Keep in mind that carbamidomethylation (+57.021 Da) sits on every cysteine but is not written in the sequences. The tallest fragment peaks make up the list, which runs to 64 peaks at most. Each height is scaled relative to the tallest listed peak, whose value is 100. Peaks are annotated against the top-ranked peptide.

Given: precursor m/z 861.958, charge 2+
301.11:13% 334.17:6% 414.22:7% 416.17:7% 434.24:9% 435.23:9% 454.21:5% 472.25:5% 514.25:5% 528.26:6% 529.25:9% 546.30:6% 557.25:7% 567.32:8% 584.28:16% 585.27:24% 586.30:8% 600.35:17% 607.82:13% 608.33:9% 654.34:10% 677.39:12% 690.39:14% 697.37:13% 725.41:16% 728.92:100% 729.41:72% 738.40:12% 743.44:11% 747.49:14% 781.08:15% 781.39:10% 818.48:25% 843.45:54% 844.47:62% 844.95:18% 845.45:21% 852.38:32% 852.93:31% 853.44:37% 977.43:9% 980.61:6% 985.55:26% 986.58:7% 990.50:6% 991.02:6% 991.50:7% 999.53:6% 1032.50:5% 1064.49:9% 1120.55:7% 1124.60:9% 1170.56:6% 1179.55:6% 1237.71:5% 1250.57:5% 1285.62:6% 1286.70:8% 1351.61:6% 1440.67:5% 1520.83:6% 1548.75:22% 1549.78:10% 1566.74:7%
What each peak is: 416.17: y4+, 743.44: y8+, 985.55: y10+, 728.92: y14++, 738.40: b6+, 980.61: b8+, 1179.55: b10+, 1250.57: b11+, 654.34: b12++, 1548.75: b15+, 1124.60: y11-NH3+, 1237.71: y12-NH3+, 1520.83: a15+, 725.41: b14++ or y8-H2O+, 853.44: p-H2O++, 986.58: y10+ isotope, 1549.78: b15+ isotope
Peptide: HEAMIREIQAAGAAVR 0.99
Calculated monoisotopic mass: 1721.8995 Da; Explained intensity: 31%; Bonds covered: 7 of 15; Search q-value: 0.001; Source protein: Fructose-1,6-bisphosphatase (BAE27_14775, A0A1E7YJ03); Taxon: Acidithiobacillus caldus; Neutral mass: 1721.901 Da

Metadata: Species sampled: Acidithiobacillus caldus. The sample: material: planktonic cells. Proteolysis was carried out with trypsin. The peptides were measured on LTQ Orbitrap Elite. Fragments were measured at unit resolution, so match them within 0.5 m/z.